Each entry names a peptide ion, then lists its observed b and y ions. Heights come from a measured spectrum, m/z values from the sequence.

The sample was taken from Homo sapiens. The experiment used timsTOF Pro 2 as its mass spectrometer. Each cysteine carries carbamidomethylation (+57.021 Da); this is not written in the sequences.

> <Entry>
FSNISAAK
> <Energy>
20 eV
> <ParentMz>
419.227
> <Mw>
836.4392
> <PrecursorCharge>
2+
m/z (Th)  Height  Annotation
218.15  236  y2
289.19  229  y3
376.22  536  y4
462.23  169  b4
489.30  120  y5
549.27  167  b5
603.35  563  y6
620.30  191  b6
690.38  1000  y7

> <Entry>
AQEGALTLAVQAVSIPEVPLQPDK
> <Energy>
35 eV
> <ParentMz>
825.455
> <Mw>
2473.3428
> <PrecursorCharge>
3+
m/z (Th)  Height  Annotation
359.19  852  y3
487.25  606  y4
600.34  247  y5
671.34  408  b7
697.39  620  y6
784.42  345  b8
796.46  676  y7
855.46  401  b9
925.50  1000  y8
1022.55  451  y9
1082.58  451  b11
1222.67  451  y11

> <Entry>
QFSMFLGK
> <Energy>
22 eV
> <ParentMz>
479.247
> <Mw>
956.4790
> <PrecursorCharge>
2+
m/z (Th)  Height  Annotation
317.22  1000  y3
464.29  671  y4
595.33  641  y5
682.36  749  y6
829.43  850  y7

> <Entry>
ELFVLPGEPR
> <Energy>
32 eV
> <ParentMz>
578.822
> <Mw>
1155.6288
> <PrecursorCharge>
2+
m/z (Th)  Height  Annotation
458.24  922  y4
555.29  1000  y5
602.35  945  b5
668.37  617  y6
767.44  844  y7

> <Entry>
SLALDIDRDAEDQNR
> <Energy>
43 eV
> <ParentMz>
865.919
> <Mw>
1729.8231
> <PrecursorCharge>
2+
m/z (Th)  Height  Annotation
417.22  1000  y3
500.27  234  b5
532.25  375  y4
732.33  325  y6
847.35  244  y7
884.48  406  b8
1199.59  262  b11
1314.62  75  b12
1442.68  162  b13

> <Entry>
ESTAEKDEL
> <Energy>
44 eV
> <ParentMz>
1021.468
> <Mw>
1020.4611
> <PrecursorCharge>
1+
m/z (Th)  Height  Annotation
504.27  1000  y4
518.21  450  b5
633.31  92  y5
761.33  290  b7
890.37  656  b8

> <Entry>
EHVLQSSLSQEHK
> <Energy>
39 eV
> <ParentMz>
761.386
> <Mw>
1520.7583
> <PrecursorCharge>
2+
m/z (Th)  Height  Annotation
267.11  810  b2
284.17  318  y2
366.18  1000  b3
479.26  648  b4
607.32  631  b5
628.30  687  y5
694.35  525  b6
741.39  402  y6
828.42  643  y7
915.45  547  y8
1043.51  480  y9
1109.56  369  b10
1156.60  553  y10